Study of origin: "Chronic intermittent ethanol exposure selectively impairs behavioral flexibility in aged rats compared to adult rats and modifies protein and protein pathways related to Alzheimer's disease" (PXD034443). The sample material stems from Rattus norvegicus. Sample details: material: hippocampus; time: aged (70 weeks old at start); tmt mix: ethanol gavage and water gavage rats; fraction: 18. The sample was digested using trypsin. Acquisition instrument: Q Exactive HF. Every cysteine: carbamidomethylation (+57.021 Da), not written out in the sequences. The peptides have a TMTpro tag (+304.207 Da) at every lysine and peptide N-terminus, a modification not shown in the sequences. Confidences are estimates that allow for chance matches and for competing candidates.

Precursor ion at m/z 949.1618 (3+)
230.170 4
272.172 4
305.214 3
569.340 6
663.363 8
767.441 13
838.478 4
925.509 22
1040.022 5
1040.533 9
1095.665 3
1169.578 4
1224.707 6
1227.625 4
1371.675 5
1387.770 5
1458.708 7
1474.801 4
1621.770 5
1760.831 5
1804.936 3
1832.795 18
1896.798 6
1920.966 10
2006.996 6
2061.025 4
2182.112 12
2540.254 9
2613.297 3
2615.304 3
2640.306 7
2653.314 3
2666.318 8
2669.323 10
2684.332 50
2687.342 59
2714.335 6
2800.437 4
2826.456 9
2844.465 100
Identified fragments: 272.172 -> y2; 305.214 -> whole tag; 569.340 -> y5; 663.363 -> b4; 767.441 -> y7; 838.478 -> y8; 925.509 -> y9; 1040.022 -> b14^2+; 1040.533 -> y10; 1095.665 -> b5; 1169.578 -> y11; 1224.707 -> b6; 1227.625 -> y20^2+; 1371.675 -> y13; 1387.770 -> b7; 1458.708 -> y14; 1474.801 -> b8; 1621.770 -> y15; 1920.966 -> b12; 2061.025 -> b14-18
Proposed sequence: SGVDKEYSTTEDSAPTPSLPR
Assignment confidence: very strong
Other possibilities: none
Mods: only the fixed ones
Monoisotopic mass: 2844.4638 Da
Matched intensity: 29%
Stretches of unproven order: G2-D4, P15-T16, P17-L19, P20-R21